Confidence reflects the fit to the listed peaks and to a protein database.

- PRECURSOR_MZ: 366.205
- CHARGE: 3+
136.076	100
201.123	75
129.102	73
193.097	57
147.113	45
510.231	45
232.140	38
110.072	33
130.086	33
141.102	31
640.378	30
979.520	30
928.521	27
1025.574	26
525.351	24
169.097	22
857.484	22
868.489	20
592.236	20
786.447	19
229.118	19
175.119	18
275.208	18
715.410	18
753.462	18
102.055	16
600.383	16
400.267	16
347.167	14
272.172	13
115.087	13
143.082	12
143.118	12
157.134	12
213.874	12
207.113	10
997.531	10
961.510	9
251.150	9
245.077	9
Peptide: VEDIDHLKK (confidence 99%)
Mods: none | Elemental formula: C48H81N13O16 | Calculated mass: 1095.5924 Da | Share of listed intensity explained: 43% | Cleavages seen: 7 of 8 | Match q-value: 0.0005 | Precursor neutral mass: 1095.593 Da
Explained peaks: a2 = 201.12, y1-18 = 129.10, y1 = 147.11, imm(H) = 110.07, y1-17 = 130.09, y5 = 640.38, y8-18 = 979.52, y4 = 525.35, y7 = 868.49, b2 = 229.12, y2 = 275.21, y6 = 753.46, imm(E) = 102.06, y8 = 997.53

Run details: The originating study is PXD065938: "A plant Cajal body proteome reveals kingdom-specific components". The sample is from Nicotiana benthamiana. Conditions of this sample: material: leaf; extract: streptavidin-enriched biotinylated proteins; treatment: biotin labelling; method: Q Exactive HF, top7; pooled peak list. Peptides were generated by digestion with trypsin. Peaks come from MaxQuant's processed lists, in which most multiply charged fragments are given as 1+.